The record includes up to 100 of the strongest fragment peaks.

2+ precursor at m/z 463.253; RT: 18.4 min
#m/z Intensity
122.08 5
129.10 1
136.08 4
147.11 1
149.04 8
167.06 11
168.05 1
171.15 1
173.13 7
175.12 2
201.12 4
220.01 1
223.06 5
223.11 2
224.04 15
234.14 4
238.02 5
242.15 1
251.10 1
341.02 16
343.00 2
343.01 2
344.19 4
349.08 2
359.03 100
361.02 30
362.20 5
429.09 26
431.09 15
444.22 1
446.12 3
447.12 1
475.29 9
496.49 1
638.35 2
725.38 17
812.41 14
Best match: LSSYLQSK
Match probability: 99%
PTMs: none
Molecular formula: C41H68N10O14
Theoretical neutral mass: 924.4916 Da
Matched intensity: 22%
Cleavages seen: 7 of 7
From protein: Dynein heavy chain (SS50377_11591, V6LUK7)
Position in protein: 1852-1859
Species: Spironucleus salmonicida
Residues whose order the peaks leave open: none
Fragment annotation:
- 147.11: y1
- 234.14: y2
- 362.20: y3
- 475.29: y4
- 638.35: y5
- 725.38: y6
- 812.41: y7
- 201.12: b2
- 129.10: y1-H2O
- 344.19: y3-H2O
- 173.13: a2
- 136.08: Y immonium

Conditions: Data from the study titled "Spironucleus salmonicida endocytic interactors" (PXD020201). The sample comes from Spironucleus salmonicida. The enzyme used for digestion was trypsin. Data were collected on Orbitrap Fusion Lumos.